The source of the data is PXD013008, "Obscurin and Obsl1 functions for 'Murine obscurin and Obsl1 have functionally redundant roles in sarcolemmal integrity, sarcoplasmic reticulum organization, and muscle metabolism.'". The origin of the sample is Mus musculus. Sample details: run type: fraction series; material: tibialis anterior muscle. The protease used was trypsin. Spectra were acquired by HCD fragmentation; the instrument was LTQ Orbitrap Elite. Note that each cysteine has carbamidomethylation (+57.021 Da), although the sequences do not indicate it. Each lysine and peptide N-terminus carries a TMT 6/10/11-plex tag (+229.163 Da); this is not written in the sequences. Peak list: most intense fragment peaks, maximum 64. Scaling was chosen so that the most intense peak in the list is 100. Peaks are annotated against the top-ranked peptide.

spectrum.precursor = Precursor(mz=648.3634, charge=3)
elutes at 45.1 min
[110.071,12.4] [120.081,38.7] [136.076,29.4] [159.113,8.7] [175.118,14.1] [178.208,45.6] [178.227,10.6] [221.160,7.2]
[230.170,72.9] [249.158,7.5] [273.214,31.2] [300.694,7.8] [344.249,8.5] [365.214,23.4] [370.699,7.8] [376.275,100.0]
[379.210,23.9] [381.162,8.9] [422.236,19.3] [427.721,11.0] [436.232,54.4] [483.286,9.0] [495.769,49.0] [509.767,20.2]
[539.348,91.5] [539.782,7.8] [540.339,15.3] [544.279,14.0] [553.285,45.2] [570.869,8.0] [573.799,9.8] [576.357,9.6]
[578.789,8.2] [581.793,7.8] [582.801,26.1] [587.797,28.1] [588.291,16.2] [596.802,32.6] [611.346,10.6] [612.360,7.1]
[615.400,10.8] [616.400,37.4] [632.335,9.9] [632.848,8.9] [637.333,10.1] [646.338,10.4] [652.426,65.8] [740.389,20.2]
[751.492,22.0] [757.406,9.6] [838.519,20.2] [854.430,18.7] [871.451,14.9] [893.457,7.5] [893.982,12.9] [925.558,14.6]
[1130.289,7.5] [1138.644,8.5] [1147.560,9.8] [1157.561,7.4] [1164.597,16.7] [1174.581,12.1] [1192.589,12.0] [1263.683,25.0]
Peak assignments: y1+ +K 376.275; y2+ +Y 539.348; y3+ +L 652.426; y4+ +V 751.492; y5+ +S 838.519; y6+ +S 925.558; b4+ 757.406; b4++ 379.210; b5+ +N 871.451; b5++ 436.232; b6++ +F 509.767; b7++ +S 553.285; b8+ +S 1192.589; b8++ 596.802; b9++ +V 646.338; b2-NH3+ 483.286; b3-NH3+ 611.346; b4-NH3+ 740.389; b4-NH3++ 370.699; b5-NH3+ 854.430; b5-NH3++ 427.721; b7-H2O++ 544.279; b8-H2O+ 1174.581; b8-H2O++ 587.797; b8-NH3++ 588.291; b9-H2O++ 637.333; a8+ 1164.597; F immonium 120.081; Y immonium 136.076; tag ion 230.170
Putative peptide: RNQENFSSVLYK [almost certain]
Modifications: only the fixed ones; Monoisotopic mass: 1942.0678 Da; Precursor mass error: +0.3 ppm; Matched intensity: 63%; Backbone bonds with an ion: 8 of 11; Source protein: Nebulin (Neb, A0A571BF58); Measured neutral mass: 1942.068 Da; Residues the ladder does not order: R1-E4